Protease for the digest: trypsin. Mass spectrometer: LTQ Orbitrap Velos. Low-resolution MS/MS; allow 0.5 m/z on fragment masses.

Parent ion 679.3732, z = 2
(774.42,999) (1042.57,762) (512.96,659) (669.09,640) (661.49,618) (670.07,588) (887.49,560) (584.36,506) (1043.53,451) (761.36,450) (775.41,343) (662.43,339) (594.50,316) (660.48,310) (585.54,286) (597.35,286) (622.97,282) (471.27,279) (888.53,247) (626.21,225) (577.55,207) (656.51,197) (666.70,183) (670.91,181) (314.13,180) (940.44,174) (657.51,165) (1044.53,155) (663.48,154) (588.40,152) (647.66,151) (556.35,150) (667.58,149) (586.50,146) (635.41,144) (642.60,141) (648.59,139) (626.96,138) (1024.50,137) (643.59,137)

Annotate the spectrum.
{"471.27": "b4", "512.96": "y10^2", "556.35": "a5", "584.36": "b5", "588.40": "y6", "594.50": "y11^2", "622.97": "y12^2", "774.42": "y8", "775.41": "y8 13C", "887.49": "y9", "888.53": "y9 13C", "940.44": "b9", "1024.50": "y10"}

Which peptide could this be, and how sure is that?
#1 IGYHLGEAVLSAK - 0.99